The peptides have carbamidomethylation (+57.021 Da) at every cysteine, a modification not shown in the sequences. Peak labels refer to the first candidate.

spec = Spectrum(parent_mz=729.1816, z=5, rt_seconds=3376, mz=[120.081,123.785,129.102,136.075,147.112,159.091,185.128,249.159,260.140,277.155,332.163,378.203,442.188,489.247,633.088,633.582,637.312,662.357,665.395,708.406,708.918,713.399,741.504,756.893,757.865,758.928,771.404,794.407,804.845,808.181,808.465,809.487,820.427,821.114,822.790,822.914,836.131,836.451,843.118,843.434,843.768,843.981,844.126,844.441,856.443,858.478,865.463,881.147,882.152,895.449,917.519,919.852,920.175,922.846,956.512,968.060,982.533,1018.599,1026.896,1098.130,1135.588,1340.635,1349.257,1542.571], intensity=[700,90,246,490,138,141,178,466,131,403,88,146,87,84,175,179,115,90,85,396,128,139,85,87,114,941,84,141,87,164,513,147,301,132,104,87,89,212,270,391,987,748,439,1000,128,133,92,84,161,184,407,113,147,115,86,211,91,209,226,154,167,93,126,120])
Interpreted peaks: 120.08: Imm-F | 129.10: y(1)-H2O | 136.08: Imm-Y | 147.11: y(1) | 159.09: Imm-W | 249.16: a(2) | 277.16: b(2) | 378.20: b(3) | 708.41: y(12)++ | 758.93: y(13)++ | 808.47: y(14)++ | 843.98: y(15)++ | 917.52: y(16)++
Top candidate: YLTWASRQEPSQGTTTFAVTSILRVAAEDWKK isolated at M+1, 85%
Modified residues: none
Molecular formula: C164H254N44O50
Calculated mass: 3639.8685 Da
Explained intensity: 39%
Bond coverage: 8 of 31
Source protein: Immunoglobulin heavy constant alpha 1 (IGHA1, P01876)
Taxon: Homo sapiens

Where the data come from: The sample was obtained from Homo sapiens. The peptides come from proteins digested with trypsin. Fragmented by HCD.